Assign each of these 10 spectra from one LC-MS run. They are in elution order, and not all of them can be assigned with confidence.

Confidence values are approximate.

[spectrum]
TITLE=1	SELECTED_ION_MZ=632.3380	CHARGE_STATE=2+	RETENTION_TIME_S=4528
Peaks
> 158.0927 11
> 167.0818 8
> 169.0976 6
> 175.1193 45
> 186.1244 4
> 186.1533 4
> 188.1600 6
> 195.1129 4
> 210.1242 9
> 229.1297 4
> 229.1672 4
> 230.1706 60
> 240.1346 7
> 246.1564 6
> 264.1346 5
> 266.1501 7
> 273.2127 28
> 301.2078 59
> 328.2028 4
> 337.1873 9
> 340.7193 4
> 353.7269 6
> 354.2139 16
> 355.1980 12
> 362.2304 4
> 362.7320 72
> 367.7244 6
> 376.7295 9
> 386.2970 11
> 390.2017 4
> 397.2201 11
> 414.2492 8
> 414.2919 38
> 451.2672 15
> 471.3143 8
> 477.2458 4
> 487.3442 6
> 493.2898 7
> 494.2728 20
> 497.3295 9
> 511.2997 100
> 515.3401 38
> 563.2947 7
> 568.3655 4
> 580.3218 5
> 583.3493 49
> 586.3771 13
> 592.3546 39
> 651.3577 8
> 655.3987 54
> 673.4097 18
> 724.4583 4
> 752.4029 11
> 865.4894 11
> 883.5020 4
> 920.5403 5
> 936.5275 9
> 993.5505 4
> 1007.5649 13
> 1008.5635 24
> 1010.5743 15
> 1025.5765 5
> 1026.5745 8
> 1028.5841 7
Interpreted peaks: 158.0927 y1-NH3+, 169.0976 PA internal, 175.1193 y1+, 195.1129 PP internal, 229.1297 y2-NH3+, 230.1706 cleaved tag, 240.1346 PAA internal, 246.1564 y2+, 266.1501 PPA internal, 273.2127 a1+, 301.2078 b1+, 337.1873 PPAA internal, 386.2970 a2+, 397.2201 y4-NH3+, 414.2492 y4+, 414.2919 b2+, 487.3442 a3+, 494.2728 y5-NH3+, 497.3295 b3-H2O+, 511.2997 y5+, 515.3401 b3+, 568.3655 b4-H2O+, 580.3218 y6-H3PO4+, 583.3493 p-H3PO4++, 586.3771 b4+, 651.3577 y7-H3PO4+, 655.3987 b5-H3PO4+, 752.4029 y8-H3PO4+, 865.4894 y9-H3PO4+, 920.5403 b8-H3PO4+
Peptide: (tmt)-ALTAS(ph)PPAAR
Reliability: very strong, 99%
Modifications: a TMT 6/10/11-plex tag on the N-terminus and phosphorylation on S5; Formula: C49[13C]4H92N14[15N]O18P; Precursor error: +2.2 ppm; Species: Mus musculus; Order not shown by the fragments: P7-A8

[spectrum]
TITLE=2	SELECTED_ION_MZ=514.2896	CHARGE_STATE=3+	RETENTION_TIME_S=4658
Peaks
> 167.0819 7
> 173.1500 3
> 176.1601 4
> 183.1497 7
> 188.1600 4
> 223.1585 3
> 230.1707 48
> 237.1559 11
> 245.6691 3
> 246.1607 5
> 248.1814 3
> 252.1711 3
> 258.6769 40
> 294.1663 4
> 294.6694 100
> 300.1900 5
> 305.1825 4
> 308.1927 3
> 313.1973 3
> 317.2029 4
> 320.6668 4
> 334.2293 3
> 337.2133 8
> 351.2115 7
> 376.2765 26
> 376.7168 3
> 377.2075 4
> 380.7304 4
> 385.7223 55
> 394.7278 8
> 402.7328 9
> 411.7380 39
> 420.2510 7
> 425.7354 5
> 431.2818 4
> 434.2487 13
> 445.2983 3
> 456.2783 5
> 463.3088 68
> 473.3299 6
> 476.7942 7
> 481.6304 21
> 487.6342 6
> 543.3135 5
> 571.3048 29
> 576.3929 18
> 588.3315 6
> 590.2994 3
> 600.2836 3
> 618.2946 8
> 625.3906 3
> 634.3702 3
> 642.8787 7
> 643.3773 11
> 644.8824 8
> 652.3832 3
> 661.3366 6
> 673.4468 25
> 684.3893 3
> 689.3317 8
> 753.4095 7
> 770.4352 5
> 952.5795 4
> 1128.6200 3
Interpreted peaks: 230.1707 cleaved tag, 237.1559 b2++, 294.6694 b3++, 317.2029 b1+, 351.2115 b4++, 376.2765 y1+, 385.7223 b5-H3PO4++, 434.2487 b6-H3PO4++, 445.2983 y2-H2O+, 456.2783 b2-NH3+, 463.3088 y2+, 481.6304 p-H3PO4+++, 571.3048 b3-NH3+, 576.3929 y3+, 588.3315 b3+, 673.4468 y4+, 684.3893 b4-NH3+, 770.4352 b5-H3PO4+
Peptide: (tmt)-SRDLS(ph)PISK(tmt)
Reliability: very strong, 99%
Modifications: a TMT 6/10/11-plex tag on the N-terminus, phosphorylation on S5 and a TMT 6/10/11-plex tag on K9; Formula: C58[13C]8H116N15[15N]2O22P; Precursor error: +2.7 ppm; Species: Mus musculus; Order not shown by the fragments: none

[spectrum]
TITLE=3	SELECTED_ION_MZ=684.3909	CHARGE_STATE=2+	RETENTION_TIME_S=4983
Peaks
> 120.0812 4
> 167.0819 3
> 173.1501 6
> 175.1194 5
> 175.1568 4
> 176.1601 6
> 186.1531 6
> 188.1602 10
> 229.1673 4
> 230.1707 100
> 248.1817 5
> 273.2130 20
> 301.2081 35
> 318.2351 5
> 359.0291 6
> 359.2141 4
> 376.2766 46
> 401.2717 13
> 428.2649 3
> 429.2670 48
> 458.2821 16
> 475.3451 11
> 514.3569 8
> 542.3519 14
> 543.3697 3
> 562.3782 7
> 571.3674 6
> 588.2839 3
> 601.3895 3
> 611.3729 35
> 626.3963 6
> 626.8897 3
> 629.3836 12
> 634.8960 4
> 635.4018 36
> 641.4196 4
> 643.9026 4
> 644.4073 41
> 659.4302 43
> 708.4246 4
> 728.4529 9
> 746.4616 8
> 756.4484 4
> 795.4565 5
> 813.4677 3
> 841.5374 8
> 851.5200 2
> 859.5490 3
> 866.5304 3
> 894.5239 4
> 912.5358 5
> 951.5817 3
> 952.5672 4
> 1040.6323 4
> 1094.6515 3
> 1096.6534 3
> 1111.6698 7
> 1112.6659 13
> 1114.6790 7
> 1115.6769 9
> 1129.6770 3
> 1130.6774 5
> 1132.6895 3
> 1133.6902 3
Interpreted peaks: 230.1707 cleaved tag, 273.2130 a1+, 301.2081 b1+, 376.2766 y1+, 401.2717 a2+, 429.2670 b2+, 475.3451 y2+, 514.3569 a3+, 542.3519 b3+, 562.3782 y3+, 611.3729 b4-H3PO4+, 635.4018 p-H3PO4++, 641.4196 y4-H2O+, 659.4302 y4+, 708.4246 b5-H3PO4+, 728.4529 y5-H3PO4+, 795.4565 b6-H3PO4+, 841.5374 y6-H3PO4+, 894.5239 b7-H3PO4+
Peptide: (tmt)-AQLS(ph)PSVK(tmt)
Reliability: very strong, 99%
Modifications: a TMT 6/10/11-plex tag on the N-terminus, phosphorylation on S4 and a TMT 6/10/11-plex tag on K8; Formula: C52[13C]8H105N12[15N]2O19P; Precursor error: +3.3 ppm; Species: Mus musculus; Order not shown by the fragments: none

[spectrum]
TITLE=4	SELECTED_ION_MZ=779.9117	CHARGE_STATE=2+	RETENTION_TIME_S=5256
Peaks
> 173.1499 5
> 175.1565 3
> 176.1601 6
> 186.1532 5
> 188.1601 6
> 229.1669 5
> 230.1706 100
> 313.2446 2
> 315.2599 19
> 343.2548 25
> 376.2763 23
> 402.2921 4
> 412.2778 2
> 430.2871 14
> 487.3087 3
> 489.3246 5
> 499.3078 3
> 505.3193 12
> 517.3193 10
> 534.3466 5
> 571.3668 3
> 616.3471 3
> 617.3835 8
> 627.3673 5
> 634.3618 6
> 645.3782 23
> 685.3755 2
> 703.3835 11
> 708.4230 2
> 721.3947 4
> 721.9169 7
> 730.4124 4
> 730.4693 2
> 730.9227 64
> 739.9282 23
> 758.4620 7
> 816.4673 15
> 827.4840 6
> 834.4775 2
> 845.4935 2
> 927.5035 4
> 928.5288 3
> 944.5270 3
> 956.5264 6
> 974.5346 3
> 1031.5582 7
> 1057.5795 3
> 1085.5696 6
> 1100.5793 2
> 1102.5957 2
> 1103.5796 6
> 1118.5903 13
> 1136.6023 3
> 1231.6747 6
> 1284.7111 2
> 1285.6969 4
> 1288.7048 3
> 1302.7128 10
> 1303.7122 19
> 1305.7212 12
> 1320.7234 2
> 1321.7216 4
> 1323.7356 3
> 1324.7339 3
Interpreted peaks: 230.1706 cleaved tag, 315.2599 a1+, 343.2548 b1+, 376.2763 y1+, 402.2921 a2+, 412.2778 b2-H2O+, 430.2871 b2+, 487.3087 y2-H2O+, 489.3246 a3+, 499.3078 b3-H2O+, 505.3193 y2+, 517.3193 b3+, 616.3471 y3-H2O+, 617.3835 a4+, 627.3673 b4-H2O+, 634.3618 y3+, 645.3782 b4+, 703.3835 y4-H3PO4+, 730.4693 a5+, 730.9227 p-H3PO4++, 758.4620 b5+, 816.4673 y5-H3PO4+, 827.4840 b6-H3PO4+, 944.5270 y6-H3PO4+, 956.5264 b7-H3PO4+, 1031.5582 y7-H3PO4+, 1085.5696 b8-H3PO4+, 1118.5903 y8-H3PO4+
Peptide: (tmt)-LSSQLS(ph)EEK(tmt)
Reliability: very strong, 99%
Modifications: a TMT 6/10/11-plex tag on the N-terminus, phosphorylation on S6 and a TMT 6/10/11-plex tag on K9; Formula: C58[13C]8H114N13[15N]2O25P; Precursor error: +2.0 ppm; Species: Mus musculus; Order not shown by the fragments: none

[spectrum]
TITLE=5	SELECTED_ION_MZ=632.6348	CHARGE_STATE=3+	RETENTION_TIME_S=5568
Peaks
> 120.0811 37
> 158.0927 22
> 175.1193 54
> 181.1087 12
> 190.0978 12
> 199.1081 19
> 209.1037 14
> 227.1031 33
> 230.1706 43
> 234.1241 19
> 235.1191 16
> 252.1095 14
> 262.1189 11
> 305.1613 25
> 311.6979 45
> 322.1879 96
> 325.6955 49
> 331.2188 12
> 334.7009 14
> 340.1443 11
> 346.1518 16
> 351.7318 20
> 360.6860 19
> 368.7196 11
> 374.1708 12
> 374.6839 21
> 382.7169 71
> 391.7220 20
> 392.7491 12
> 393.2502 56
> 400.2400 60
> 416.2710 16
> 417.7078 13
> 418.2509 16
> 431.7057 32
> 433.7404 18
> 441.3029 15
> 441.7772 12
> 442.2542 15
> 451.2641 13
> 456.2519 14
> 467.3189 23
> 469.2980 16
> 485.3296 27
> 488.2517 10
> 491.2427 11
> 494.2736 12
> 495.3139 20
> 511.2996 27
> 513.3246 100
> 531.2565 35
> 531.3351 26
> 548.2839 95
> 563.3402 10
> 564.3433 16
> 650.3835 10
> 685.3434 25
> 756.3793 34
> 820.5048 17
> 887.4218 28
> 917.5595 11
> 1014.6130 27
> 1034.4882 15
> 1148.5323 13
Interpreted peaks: 120.0811 immonium F, 158.0927 y1-NH3+, 175.1193 y1+, 181.1087 AH-CO internal, 199.1081 PE-CO internal, 209.1037 AH internal, 227.1031 PE internal, 230.1706 cleaved tag, 234.1241 NF-CO internal, 235.1191 HP internal, 252.1095 HN internal, 262.1189 NF internal, 305.1613 y2-NH3+, 322.1879 y2+, 325.6955 b4-H3PO4++, 331.2188 b1+, 340.1443 MAH internal, 374.1708 PEF internal, 374.6839 b4++, 382.7169 b5-H3PO4++, 400.2400 b2-H3PO4+, 431.7057 b5++, 456.2519 b6-H3PO4++, 513.3246 b3-H3PO4+, 531.2565 y4-NH3+, 548.2839 y4+, 650.3835 b4-H3PO4+, 685.3434 y5+, 756.3793 y6+, 887.4218 y7+, 1034.4882 y8+, 1148.5323 y9+
Peptide: (tmt)-TS(ph)IHNFMAHPEFR
Reliability: very strong, 98%
Modifications: a TMT 6/10/11-plex tag on the N-terminus and phosphorylation on S2; Formula: C79[13C]4H124N22[15N]O24PS; Precursor error: +3.9 ppm; Species: Mus musculus; Order not shown by the fragments: S2-H4, P10-E11

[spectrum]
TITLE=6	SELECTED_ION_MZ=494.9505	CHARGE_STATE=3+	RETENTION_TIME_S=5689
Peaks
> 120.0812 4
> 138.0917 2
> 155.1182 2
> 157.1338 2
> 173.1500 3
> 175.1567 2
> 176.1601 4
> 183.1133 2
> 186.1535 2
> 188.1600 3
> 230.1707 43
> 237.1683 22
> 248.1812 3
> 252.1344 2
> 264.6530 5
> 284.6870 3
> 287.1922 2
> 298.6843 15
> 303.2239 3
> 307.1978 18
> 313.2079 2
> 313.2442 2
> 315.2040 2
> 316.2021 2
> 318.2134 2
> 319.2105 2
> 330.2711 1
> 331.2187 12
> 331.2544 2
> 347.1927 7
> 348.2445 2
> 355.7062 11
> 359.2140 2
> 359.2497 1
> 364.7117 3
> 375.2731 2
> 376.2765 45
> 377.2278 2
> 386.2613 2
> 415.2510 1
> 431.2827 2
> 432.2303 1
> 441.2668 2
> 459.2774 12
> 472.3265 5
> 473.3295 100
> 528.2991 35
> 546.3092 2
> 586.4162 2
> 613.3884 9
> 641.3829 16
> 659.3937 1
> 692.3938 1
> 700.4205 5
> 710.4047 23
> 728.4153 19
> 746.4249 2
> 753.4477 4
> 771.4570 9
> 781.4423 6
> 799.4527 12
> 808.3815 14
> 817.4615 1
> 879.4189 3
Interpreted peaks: 230.1707 cleaved tag, 237.1683 y2++, 303.2239 a1+, 331.2187 b1+, 359.2497 y1-NH3+, 376.2765 y1+, 431.2827 a2+, 441.2668 b2-H2O+, 459.2774 b2+, 473.3295 y2+, 528.2991 b3-H3PO4+, 586.4162 y3+, 641.3829 b4-H3PO4+, 728.4153 b5-H3PO4+, 799.4527 b6-H3PO4+, 808.3815 b5-H2O+, 879.4189 b6-H2O+
Peptide: (tmt)-TQS(ph)LSALPK(tmt)
Reliability: moderate, 75%
Other possibilities: (tmt)-TQSLS(ph)ALPK(tmt) [very weak, 25%]
The doubt is over which residue is modified.
Species: Mus musculus

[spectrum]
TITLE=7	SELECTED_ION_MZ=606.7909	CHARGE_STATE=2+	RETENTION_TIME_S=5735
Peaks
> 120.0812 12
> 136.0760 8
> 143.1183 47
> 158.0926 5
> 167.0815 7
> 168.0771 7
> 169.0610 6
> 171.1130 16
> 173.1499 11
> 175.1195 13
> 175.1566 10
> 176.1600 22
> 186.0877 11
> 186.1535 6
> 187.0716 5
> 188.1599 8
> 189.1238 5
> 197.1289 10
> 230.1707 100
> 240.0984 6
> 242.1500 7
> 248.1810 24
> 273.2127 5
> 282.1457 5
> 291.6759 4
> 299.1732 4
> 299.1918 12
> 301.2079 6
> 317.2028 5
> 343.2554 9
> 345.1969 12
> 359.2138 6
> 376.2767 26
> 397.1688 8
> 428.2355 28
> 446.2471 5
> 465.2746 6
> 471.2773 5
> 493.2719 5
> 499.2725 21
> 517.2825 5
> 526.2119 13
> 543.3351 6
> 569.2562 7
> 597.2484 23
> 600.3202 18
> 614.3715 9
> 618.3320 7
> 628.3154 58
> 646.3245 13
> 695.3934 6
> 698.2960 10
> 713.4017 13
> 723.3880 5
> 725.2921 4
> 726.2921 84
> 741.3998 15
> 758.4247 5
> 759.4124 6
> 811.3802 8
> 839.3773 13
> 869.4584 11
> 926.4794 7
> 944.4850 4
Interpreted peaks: 171.1130 y2-H2O+, 189.1238 y2+, 230.1707 cleaved tag, 299.1732 LQG internal, 397.1688 b1+, 428.2355 b2-H3PO4+, 499.2725 b3-H3PO4+, 526.2119 b2+, 569.2562 a3+, 597.2484 b3+, 628.3154 b4-H3PO4+, 698.2960 a4+, 726.2921 b4+, 741.3998 b5-H3PO4+, 811.3802 a5+, 839.3773 b5+, 869.4584 b6-H3PO4+, 926.4794 b7-H3PO4+
Peptide: (tmt)-S(ph)EAELQGLG
Reliability: very strong, 99%
Modifications: a TMT 6/10/11-plex tag on the N-terminus and phosphorylation on S1; Formula: C45[13C]4H83N11[15N]O21P; Precursor error: +2.8 ppm; Species: Mus musculus; Order not shown by the fragments: Q6-G7, L8-G9

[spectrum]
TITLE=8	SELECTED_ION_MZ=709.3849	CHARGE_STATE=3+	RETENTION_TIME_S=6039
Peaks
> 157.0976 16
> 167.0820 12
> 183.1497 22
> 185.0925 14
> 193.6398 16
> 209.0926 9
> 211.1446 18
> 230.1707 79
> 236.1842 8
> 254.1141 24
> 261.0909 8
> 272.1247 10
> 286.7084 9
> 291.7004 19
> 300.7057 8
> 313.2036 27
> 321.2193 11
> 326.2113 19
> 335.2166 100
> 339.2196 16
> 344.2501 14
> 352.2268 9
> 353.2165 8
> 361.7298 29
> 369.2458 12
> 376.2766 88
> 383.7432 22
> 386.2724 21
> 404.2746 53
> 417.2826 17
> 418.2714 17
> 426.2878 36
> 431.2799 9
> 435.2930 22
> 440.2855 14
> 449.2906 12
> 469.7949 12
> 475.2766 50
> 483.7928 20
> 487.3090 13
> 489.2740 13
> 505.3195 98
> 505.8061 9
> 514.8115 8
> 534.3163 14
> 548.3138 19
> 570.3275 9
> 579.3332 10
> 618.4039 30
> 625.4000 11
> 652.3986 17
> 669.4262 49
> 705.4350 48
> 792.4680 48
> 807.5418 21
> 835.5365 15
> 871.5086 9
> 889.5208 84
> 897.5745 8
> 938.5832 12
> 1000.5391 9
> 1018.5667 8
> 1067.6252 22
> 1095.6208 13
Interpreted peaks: 157.0976 PS-CO internal, 167.0820 PS-H2O internal, 183.1497 PL-CO internal, 185.0925 PS internal, 193.6398 b1++, 211.1446 PL internal, 230.1707 cleaved tag, 254.1141 PSS-H2O internal, 261.0909 ME internal, 272.1247 PSS internal, 291.7004 b3-H2O++, 300.7057 b3++, 335.2166 b4-H3PO4++, 376.2766 y1+, 383.7432 b5-H3PO4++, 386.2724 b1+, 440.2855 b6-H3PO4++, 487.3090 y2-H2O+, 489.2740 b6++, 505.3195 y2+, 505.8061 b7-H3PO4++, 570.3275 b8-H3PO4++, 618.4039 y3+, 669.4262 b4-H3PO4+, 705.4350 y4+, 792.4680 y5+, 871.5086 y6-H2O+, 889.5208 y6+, 1018.5667 y7+
Peptide: (tmt)-RITS(ph)PLMEPSSIEK(tmt)
Reliability: strong, 85%
Other possibilities: (tmt)-RIT(ph)SPLMEPSSIEK(tmt) [very weak, 10%]
The doubt is over which residue is modified.
Modifications: a TMT 6/10/11-plex tag on the N-terminus, phosphorylation on S4 and a TMT 6/10/11-plex tag on K14; Formula: C84[13C]8H159N20[15N]2O30PS; Precursor error: +3.2 ppm; Species: Mus musculus; Order not shown by the fragments: I2-T3, S4-L6

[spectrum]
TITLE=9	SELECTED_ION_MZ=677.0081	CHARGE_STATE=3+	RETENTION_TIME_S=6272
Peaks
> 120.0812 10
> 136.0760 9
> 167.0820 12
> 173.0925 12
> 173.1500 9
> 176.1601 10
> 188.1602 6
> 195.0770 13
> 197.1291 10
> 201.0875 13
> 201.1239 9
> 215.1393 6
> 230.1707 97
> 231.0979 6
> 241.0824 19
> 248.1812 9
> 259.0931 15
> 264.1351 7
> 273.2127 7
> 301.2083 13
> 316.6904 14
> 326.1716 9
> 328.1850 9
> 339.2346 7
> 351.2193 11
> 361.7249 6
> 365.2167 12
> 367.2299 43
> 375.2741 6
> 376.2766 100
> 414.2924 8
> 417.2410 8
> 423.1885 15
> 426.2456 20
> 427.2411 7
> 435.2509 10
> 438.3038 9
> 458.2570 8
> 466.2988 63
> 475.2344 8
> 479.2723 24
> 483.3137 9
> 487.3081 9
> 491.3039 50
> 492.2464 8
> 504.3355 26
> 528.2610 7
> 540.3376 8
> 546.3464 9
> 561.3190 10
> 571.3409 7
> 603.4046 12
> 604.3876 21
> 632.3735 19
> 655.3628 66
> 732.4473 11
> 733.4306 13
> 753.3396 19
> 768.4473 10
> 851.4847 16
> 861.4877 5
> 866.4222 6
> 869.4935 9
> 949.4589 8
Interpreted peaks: 230.1707 cleaved tag, 273.2127 a1+, 301.2083 b1+, 376.2766 y1+, 414.2924 b2+, 483.3137 b3-H3PO4+, 491.3039 y2+, 540.3376 b4-H3PO4+, 604.3876 y3+, 655.3628 b5-H3PO4+, 733.4306 y4+, 753.3396 b5+, 768.4473 b6-H3PO4+, 866.4222 b6+, 869.4935 b7-H3PO4+, 949.4589 b7-H2O+
Peptide: (tmt)-AIS(ph)GDLTAEEELDK(tmt)
Reliability: very strong, 99%
Modifications: a TMT 6/10/11-plex tag on the N-terminus, phosphorylation on S3 and a TMT 6/10/11-plex tag on K14; Formula: C78[13C]8H144N17[15N]2O34P; Precursor error: -2.2 ppm; Species: Mus musculus; Order not shown by the fragments: S3-D5, T7-E10

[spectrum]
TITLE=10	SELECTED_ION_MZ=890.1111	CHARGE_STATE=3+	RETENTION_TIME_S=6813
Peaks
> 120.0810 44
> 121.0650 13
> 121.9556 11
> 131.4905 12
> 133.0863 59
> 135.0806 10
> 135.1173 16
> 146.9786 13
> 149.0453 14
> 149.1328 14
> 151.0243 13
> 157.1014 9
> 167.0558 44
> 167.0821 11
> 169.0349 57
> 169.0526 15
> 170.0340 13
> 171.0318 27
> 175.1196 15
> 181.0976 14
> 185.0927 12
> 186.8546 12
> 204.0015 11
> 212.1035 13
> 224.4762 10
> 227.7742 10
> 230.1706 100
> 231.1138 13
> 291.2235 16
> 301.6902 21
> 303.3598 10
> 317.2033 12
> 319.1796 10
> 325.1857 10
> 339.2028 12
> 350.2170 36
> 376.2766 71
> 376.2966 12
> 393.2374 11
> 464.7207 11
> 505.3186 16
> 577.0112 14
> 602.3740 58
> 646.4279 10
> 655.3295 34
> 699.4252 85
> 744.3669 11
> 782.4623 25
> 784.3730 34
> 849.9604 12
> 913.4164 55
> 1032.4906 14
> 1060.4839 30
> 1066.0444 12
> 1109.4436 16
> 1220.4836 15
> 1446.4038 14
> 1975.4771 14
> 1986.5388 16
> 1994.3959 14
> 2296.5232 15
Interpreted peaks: 120.0810 immonium F, 230.1706 cleaved tag, 301.6902 y3++, 350.2170 y4++, 376.2766 y1+, 393.2374 b1+, 505.3186 y2+, 602.3740 y3+, 655.3295 b3+, 699.4252 y4+, 782.4623 y5-H3PO4+, 784.3730 b4+, 913.4164 b5+, 1032.4906 a6+, 1060.4839 b6+
Peptide: (tmt)-YFDEEFTAQTITIT(ph)PPEK(tmt)
Reliability: strong, 90%
Other possibilities: (tmt)-YFDEEFTAQTIT(ph)ITPPEK(tmt) [very weak, 5%]
The doubt is over which residue is modified.
Modifications: a TMT 6/10/11-plex tag on the N-terminus, phosphorylation on T14 and a TMT 6/10/11-plex tag on K18; Formula: C114[13C]8H185N22[15N]2O40P; Precursor error: -0.4 ppm; Species: Mus musculus; Order not shown by the fragments: F2-D3, T7-T14

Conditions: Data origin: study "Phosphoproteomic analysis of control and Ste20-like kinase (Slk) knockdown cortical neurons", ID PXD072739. Sample species: Mus musculus. The study asks which phosphorylation sites in mouse cortical neurons depend on the kinase SLK. Cultured neurons were transduced with control or shRNA against Slk lentivirus (5 replicates each), TMT10plex-labelled, combined, phospho-enriched and fractionated, so each run holds all conditions mixed. Experimental condition: material: cultured cortical neurons; time: 14-15 days in vitro; medium: Basal Medium Eagle with B-27, FBS, glucose, L-glutamine; extract: phosphopeptide enrichment; mixed conditions: control vector (channels 126-128C) and Slk knockdown shRNA (channels 129N-131). For digestion, trypsin was used. How were the spectra acquired? On Q Exactive, using HCD.